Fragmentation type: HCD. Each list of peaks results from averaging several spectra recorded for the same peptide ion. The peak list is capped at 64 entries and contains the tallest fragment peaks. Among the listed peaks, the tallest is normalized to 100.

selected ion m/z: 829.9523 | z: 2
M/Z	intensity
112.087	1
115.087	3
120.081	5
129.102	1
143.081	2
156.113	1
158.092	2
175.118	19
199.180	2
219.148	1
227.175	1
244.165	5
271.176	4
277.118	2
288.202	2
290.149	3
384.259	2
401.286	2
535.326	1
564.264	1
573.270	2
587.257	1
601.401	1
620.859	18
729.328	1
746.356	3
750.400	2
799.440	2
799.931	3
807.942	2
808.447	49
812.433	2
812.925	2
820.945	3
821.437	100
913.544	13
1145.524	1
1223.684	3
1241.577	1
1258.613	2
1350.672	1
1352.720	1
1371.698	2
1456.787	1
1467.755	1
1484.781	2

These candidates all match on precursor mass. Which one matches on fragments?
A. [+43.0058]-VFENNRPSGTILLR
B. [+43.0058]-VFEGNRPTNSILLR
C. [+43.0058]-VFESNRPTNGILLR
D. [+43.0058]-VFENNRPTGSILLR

Chosen: B ([+43.0058]-VFEGNRPTNSILLR).

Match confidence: very high
Fragment matches:
175.12	y1
288.20	y2
401.29	y3
601.40	y5
913.54	y8
535.33	y9++
620.86	y11++
143.08	b1
290.15	b2
746.36	b6
1145.52	b10
573.27	b10++
1258.61	b11
1371.70	b12
1484.78	b13
158.09	y1-NH3
271.18	y2-NH3
384.26	y3-NH3
1223.68	y11-NH3
1352.72	y12-NH3
750.40	y13-NH3++
729.33	b6-NH3
564.26	b10-H2O++
1241.58	b11-NH3
1467.76	b13-NH3
115.09	a1
1456.79	a13
820.95	prec-H2O++
821.44	prec-NH3++
199.18	internal IL-CO
227.18	internal IL
277.12	internal FE
112.09	Imm-R-NH3
120.08	Imm-F